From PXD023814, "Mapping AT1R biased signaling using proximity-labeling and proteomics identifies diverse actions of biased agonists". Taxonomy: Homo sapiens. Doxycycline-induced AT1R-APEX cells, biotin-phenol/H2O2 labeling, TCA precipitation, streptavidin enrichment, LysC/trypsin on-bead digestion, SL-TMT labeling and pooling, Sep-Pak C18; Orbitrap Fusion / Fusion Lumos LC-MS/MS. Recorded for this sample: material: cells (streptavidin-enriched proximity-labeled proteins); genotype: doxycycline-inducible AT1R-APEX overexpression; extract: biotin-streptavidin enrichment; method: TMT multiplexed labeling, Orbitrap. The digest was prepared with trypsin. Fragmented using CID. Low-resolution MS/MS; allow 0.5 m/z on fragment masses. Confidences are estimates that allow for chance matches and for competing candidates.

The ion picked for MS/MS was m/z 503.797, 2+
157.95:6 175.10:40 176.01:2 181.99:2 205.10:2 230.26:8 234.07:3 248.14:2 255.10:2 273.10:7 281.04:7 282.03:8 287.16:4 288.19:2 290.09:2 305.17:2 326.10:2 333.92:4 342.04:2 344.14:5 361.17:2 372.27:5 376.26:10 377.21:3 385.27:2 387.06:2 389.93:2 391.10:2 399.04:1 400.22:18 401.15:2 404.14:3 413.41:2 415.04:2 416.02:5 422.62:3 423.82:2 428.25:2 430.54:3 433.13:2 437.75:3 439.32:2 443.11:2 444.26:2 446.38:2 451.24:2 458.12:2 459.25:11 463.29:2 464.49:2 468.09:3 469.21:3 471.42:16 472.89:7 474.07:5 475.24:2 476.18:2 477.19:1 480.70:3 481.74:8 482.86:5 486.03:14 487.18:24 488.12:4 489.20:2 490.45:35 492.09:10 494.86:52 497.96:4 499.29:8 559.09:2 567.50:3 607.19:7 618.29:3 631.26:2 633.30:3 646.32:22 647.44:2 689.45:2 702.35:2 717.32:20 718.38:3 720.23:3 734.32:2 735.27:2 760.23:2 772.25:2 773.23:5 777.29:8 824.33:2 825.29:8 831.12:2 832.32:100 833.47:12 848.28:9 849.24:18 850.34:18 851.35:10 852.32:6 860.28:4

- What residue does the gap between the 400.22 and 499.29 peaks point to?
  The two peaks differ by 99.07; this matches valine (V), residue mass 99.07.

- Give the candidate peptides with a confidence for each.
  * (+229.16)-GLVFADR [0.98]

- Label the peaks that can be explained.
  - b6, 832.32
- parent-H2O 2+, 494.86
- y1, 175.10
- b4, 646.32
- b5, 717.32
- b2, 400.22
- a3, 471.42
- b6 13C, 833.47
- b3, 499.29
- y2-NH3, 273.10
- y5, 607.19
- y3-NH3, 344.14
- a2, 372.27
- b1, 287.16
- b5 13C, 718.38
- y6-H2O, 702.35
- b2 13C, 401.15
- y3, 361.17
- b4 13C, 647.44